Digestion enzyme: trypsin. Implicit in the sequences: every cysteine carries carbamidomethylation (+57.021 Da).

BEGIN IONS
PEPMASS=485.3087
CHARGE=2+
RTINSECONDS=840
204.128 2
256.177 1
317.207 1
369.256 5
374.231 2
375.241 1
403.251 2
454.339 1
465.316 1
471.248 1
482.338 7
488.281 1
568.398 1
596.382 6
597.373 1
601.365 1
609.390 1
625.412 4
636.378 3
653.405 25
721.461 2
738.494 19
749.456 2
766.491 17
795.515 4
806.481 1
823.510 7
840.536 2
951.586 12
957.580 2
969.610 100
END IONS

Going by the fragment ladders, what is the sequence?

The precursor appears at m/z 485.3087 with charge 2+; its neutral mass is 968.603 Da.

y series read C-terminus first; origin at water plus a proton (19.018):
y? 374.231: +355.213 = residues not identified by this step
y? 488.281: +114.050 = N
y? 601.365: +113.084 = L/I
What remains between the final y ion and the whole peptide (MH+)? 368.25 = residues not identified by this step

b-ion series, N-terminus onward, starting at 1.007 (a proton):
b2 256.177: +255.170 = a gap (could be R + V, in either order)
b3 369.256: +113.079 = L/I
b4 482.338: +113.082 = L/I
b5 596.382: +114.044 = N
b6 653.405: +57.023 = G
b7 766.491: +113.086 = L/I
b8 823.510: +57.019 = G
Subtract the last b ion from the whole peptide (MH+, less water): 128.09 = K

These steps get as far as <gap 255.170>LLNGLGK, leaving the gaps open. L = Leu or Ile.

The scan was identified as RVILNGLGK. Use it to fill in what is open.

255.170 = RV (calculated 255.170)
Total: 968.613 Da calculated, 968.603 Da from the precursor.

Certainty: 99%
Assignments:
256.177,b2+
369.256,b3+
374.231,y4+
375.241,b7-NH3++
403.251,b8-H2O++
465.316,b4-NH3+
471.248,y5-NH3+
482.338,b4+
488.281,y5+
596.382,b5+
601.365,y6+
625.412,a6+
636.378,b6-NH3+
653.405,b6+
738.494,a7+
749.456,b7-NH3+
766.491,b7+
795.515,a8+
806.481,b8-NH3+
823.510,b8+
969.610,parent+